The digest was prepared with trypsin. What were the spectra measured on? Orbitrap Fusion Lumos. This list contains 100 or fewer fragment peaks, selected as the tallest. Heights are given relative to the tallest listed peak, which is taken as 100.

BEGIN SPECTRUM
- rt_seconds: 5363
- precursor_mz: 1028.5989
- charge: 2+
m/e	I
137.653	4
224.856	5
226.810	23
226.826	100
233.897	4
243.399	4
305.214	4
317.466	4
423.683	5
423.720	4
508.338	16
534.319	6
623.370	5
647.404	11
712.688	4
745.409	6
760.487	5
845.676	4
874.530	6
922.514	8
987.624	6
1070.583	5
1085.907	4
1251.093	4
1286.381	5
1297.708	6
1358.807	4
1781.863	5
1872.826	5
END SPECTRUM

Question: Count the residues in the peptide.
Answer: Residue count: 13.

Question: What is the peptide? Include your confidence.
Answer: [TMTpro]-TQLINLFEVADGK[TMTpro]
Est. probability: 99%
Other possibilities: none

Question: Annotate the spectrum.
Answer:
m/z 508.338: y_2
m/z 647.404: b_3
m/z 922.514: y_6
m/z 534.319: b_2
m/z 874.530: b_5
m/z 760.487: b_4
m/z 623.370: y_3
m/z 305.214: intact tag

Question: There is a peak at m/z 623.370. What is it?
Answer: m/z 623.370 is y_3: the last 3 residues (DGK), charge 1+.

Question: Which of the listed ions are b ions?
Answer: b2, b3, b4 and b5.

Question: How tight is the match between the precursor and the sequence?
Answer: Referenced to the computed m/z of 1028.6003, the error is -1.4 ppm.